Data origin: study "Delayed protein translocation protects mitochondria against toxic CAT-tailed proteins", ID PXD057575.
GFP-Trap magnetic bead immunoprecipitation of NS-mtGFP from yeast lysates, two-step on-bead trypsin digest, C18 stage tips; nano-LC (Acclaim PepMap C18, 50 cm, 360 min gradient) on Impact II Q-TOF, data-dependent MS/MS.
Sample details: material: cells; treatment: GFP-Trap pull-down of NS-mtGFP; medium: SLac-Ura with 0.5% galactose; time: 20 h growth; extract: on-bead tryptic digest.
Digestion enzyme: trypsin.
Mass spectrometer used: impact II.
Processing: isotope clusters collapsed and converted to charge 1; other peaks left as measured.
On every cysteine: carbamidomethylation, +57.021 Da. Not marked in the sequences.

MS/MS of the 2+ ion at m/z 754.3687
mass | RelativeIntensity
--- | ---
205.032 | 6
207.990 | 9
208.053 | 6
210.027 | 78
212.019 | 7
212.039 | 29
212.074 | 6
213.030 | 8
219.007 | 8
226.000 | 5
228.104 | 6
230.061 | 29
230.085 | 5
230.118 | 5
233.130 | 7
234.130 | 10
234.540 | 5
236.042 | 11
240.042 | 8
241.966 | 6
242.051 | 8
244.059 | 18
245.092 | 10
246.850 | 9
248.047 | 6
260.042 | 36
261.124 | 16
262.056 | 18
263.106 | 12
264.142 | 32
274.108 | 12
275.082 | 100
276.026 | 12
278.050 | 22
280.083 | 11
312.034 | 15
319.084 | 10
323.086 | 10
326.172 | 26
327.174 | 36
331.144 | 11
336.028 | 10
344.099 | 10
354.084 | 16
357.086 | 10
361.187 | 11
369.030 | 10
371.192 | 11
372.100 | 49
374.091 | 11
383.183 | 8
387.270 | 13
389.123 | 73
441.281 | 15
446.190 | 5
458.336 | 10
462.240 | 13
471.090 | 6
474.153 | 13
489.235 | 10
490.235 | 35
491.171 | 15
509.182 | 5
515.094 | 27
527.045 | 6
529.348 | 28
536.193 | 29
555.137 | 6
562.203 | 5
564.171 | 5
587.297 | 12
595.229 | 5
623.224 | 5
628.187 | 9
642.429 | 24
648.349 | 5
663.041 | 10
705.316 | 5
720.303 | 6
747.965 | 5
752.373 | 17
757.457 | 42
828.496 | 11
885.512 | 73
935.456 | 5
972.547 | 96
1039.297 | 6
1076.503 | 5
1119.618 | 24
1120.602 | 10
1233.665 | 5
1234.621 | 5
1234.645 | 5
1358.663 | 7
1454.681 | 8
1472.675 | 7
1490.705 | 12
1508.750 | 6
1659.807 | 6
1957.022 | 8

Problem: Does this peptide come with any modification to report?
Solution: None to report.

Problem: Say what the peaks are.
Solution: 275.082 (b(2)), 371.192 (internal ADLA), 372.100 (b(3)-NH3), 387.270 (y(3)), 389.123 (b(3)), 441.281 (y(4)-NH3), 529.348 (y(5)), 536.193 (b(4)), 595.229 (a(5)), 623.224 (b(5)), 642.429 (y(6)), 757.457 (y(7)), 828.496 (y(8)), 885.512 (y(9)), 972.547 (y(10)), 1119.618 (y(11)), 1233.665 (y(12))

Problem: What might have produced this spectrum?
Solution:
1) CNNFSGADLAALVR | 99%